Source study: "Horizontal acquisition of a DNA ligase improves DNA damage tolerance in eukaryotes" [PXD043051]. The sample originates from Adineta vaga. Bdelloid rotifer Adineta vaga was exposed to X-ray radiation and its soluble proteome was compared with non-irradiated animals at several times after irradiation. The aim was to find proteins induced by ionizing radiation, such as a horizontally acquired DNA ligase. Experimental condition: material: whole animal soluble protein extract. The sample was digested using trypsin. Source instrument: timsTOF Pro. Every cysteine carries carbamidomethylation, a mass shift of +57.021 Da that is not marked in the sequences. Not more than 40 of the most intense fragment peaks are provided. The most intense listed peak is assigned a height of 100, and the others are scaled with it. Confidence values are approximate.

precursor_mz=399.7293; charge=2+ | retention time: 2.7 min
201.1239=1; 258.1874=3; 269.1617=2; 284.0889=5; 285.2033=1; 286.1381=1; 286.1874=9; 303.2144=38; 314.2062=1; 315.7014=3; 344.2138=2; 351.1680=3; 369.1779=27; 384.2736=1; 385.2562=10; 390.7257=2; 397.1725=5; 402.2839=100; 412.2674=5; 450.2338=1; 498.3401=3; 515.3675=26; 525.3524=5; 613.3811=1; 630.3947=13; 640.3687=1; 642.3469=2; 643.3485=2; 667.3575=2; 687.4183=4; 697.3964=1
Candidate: (-18.01)-EGDIVKR (0.90)
Chemical formula: C34H59N11O11
Intensity explained: 90%
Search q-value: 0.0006
Order not shown by the fragments: K6-R7
Marked peaks: 258.1874 y4 2+, 284.0889 b3, 285.2033 y2-H2O, 286.1381 int GDI, 286.1874 y2-NH3, 303.2144 y2, 315.7014 y5 2+, 344.2138 y6 2+, 369.1779 a4, 384.2736 y3-H2O, 385.2562 y3-NH3, 390.7257 precursor-H2O 2+, 397.1725 b4, 402.2839 y3, 498.3401 y4-NH3, 515.3675 y4, 630.3947 y5, 687.4183 y6